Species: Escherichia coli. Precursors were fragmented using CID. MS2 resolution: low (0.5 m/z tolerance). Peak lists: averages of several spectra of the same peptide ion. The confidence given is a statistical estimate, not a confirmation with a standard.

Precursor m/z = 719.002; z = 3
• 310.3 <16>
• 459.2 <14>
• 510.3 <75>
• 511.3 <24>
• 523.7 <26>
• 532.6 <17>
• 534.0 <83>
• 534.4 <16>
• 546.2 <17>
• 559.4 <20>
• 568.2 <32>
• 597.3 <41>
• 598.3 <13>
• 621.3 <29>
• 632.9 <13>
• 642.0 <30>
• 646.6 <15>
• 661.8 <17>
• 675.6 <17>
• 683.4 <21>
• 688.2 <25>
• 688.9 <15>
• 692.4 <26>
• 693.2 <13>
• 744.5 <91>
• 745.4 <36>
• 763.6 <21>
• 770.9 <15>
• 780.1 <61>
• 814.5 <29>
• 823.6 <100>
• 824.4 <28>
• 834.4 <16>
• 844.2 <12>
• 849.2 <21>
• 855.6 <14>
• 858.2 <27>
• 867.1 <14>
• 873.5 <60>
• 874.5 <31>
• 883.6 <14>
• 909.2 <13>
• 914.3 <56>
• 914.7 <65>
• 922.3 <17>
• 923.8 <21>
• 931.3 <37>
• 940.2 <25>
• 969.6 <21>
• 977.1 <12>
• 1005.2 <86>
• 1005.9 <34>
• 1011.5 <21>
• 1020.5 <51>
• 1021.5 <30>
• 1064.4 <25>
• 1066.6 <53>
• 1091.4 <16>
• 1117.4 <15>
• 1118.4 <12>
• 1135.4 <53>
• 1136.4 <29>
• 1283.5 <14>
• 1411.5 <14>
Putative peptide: LAGM[Oxidation]TGTADTEAFEFSSIYK (prob. 0.99)
PTMs: oxidation on M4; Calculated mass: 2153.9827 Da; Backbone bonds with an ion: 10 of 19; Source protein: Protein translocase subunit SecA (secA, P10408); Location: 387-406; Stretches of unproven order: L1-D9, T10-E11
Fragment ions:
ion	m/z
b16++	823.6
y6	744.5
b19++	1005.2
y4	510.3
b18-H2O++	914.7
b15++	780.1
y7	873.5
b12	1135.4
y8	1020.5
y5	597.3
y6 isotope	745.4
b12++	568.2
y7 isotope	874.5
b13++	642.0
b16-H2O++	814.5
b12 isotope	1136.4
b11-H2O++	523.7
b11	1064.4
y4 isotope	511.3
b12-H2O++	559.4
b11++	532.6
y11++	661.8
b9	834.4
y9	1091.4
y2	310.3
b15-H2O++	770.9
b14	1411.5
b10-H2O++	459.2
b17++	867.1
y5 isotope	598.3
b13-H2O++	632.9
y18-H2O++	977.1